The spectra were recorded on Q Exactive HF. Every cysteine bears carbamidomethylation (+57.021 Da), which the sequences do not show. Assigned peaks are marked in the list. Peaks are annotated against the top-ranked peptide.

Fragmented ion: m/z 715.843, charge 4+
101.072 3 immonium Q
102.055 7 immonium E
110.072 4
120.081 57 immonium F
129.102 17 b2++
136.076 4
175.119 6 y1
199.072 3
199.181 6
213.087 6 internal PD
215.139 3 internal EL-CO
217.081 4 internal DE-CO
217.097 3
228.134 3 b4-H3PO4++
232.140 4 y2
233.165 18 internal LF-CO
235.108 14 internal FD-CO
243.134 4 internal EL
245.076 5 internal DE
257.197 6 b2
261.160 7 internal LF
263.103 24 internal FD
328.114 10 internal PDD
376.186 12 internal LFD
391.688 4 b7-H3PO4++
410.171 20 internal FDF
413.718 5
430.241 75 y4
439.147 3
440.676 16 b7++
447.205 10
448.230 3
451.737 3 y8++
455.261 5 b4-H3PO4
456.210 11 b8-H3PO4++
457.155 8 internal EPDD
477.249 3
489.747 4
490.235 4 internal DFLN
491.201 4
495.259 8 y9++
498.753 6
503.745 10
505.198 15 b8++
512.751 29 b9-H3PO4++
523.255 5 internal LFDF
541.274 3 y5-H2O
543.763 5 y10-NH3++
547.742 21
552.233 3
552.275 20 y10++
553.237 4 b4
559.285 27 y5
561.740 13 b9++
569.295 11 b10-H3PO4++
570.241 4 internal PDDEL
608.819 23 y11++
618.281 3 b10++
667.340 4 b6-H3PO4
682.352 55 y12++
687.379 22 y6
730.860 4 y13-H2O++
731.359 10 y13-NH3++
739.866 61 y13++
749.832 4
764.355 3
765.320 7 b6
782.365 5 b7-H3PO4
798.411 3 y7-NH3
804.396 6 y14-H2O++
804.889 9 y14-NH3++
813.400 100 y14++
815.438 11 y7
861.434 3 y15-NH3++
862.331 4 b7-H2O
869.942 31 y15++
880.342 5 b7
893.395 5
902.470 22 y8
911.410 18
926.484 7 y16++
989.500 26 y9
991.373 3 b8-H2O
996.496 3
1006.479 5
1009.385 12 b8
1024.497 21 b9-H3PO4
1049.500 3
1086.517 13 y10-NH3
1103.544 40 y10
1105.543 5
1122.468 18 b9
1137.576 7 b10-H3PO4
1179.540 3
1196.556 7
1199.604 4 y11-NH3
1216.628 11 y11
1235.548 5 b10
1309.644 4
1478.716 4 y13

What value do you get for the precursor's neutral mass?
M = (m/z − 1.00728) × 4 = 2859.343 Da.

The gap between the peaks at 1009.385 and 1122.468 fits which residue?
The gap comes to 113.083. The residue that fits is leucine or isoleucine (L/I), residue mass 113.084.

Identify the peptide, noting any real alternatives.
  KKS(ph)EPDDELLFDFLNSSQKEPTGR (prob. 0.99)

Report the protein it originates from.
Golgin subfamily A member 5 (GOLGA5, Q8TBA6), residues 114 to 137.

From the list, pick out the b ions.
b2, b4, b6, b7, b8, b9 and b10.

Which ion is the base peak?
m/z 813.400 corresponds to y14++, i.e. the last 14 residues (FDFLNSSQKEPTGR), charge 2+.